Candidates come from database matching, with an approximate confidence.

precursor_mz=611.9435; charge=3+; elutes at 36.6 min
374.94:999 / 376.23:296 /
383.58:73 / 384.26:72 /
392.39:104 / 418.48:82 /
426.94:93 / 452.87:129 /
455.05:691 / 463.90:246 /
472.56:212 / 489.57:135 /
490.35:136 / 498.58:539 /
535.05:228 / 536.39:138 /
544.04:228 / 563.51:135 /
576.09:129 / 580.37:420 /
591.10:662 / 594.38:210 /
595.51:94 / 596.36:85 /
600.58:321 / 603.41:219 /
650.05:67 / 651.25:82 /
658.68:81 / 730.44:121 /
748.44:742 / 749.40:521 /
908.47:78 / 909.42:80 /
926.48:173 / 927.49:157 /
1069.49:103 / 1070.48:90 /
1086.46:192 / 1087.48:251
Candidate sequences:
* (+229.16)-M(+15.99)AFNGC(+57.02)C(+57.02)PDC(+57.02)K(+229.16) | 99%
Chemical formula: C69[13C]8H122N18[15N]2O23S4; Theoretical neutral mass: 1832.8084 Da; Measured neutral mass: 1832.809 Da; Stretches of unproven order: M1-N4
Fragment ions: {"y1": 376.23, "y2": 536.39, "y3": 651.25, "y4": 748.44, "y5++": 455.05, "y7++": 563.51, "b5++": 383.58, "b6": 926.48, "b6++": 463.90, "b7": 1086.46, "b7++": 544.04, "b9++": 650.05, "b6-NH3": 909.42, "b7-NH3": 1069.49, "y4++ or b5-H2O++": 374.94, "y6++ or b7-H2O++": 535.05}

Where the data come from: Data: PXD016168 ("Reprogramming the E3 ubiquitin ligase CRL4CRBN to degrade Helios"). Sample: Homo sapiens. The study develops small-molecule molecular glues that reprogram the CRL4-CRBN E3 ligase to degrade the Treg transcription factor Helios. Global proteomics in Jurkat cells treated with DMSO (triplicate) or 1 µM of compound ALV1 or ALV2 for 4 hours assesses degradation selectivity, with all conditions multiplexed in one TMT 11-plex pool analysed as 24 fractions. Recorded for this sample: run type: fraction series; strain: Jurkat; material: cells; health: T-cell acute lymphoblastic leukemia cell line; time: 4 hours; tmt channels: vehicle (DMSO) x3, ALV1 1 µM, ALV2 1 µM; fraction: 15. Digest: trypsin. The mass spectrometer used was Orbitrap Fusion Lumos, with CID as the fragmentation method. Fragment m/z values are accurate only to about 0.5.